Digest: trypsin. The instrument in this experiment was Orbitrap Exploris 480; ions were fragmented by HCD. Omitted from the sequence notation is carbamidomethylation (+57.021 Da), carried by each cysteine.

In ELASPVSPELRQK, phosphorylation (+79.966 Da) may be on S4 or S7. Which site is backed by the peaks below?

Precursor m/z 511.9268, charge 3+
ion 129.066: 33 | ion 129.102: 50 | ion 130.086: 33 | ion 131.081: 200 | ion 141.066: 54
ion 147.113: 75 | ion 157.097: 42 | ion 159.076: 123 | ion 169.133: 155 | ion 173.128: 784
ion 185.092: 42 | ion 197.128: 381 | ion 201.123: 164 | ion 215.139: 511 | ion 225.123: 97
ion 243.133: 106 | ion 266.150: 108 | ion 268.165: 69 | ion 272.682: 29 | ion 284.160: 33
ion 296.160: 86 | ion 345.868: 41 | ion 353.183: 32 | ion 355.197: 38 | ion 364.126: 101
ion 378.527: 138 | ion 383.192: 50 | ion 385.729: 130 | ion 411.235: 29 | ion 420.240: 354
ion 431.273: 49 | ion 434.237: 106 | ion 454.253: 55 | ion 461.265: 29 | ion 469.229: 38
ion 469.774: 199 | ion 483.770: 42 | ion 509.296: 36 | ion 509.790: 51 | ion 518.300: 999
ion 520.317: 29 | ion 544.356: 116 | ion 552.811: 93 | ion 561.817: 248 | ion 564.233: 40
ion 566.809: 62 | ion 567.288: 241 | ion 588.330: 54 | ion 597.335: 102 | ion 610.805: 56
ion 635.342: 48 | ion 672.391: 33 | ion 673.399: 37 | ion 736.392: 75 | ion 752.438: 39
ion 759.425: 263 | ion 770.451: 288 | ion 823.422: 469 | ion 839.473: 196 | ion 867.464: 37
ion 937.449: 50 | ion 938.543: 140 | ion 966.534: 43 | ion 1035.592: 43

Ion evidence (y7^2 at 469.229, y9^2 at 567.288 and y7 at 937.449) fits S7, not S4. The modification lies on S7, hence ELASPVS(+79.97)PELRQK.

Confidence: near certain, 99%
Interpreted peaks:
* 129.102 = y1-18
* 130.086 = y1-17
* 131.081 = internal-AS-28
* 141.066 = internal-AS-18
* 147.113 = y1
* 157.097 = internal-SP-28
* 159.076 = internal-AS
* 169.133 = internal-PV-28
* 185.092 = internal-SP
* 197.128 = internal-PV
* 215.139 = a2
* 225.123 = b2-18
* 243.133 = b2
* 266.150 = internal-SPV-18
* 272.682 = y4^2
* 284.160 = internal-SPV
* 296.160 = b3-18
* 355.197 = internal-ASPV
* 364.126 = internal-PVS(+79.97)
* 383.192 = b4-18
* 385.729 = y6^2
* 420.240 = y7-98^2
* 431.273 = y3
* 469.229 = y7^2
* 469.774 = y8-98^2
* 518.300 = y9-98^2
* 544.356 = y4
* 561.817 = y10-98^2
* 567.288 = y9^2
* 610.805 = y10^2
* 673.399 = y5
* 752.438 = y6-18
* 770.451 = y6
* 839.473 = y7-98
* 937.449 = y7
* 938.543 = y8-98
* 1035.592 = y9-98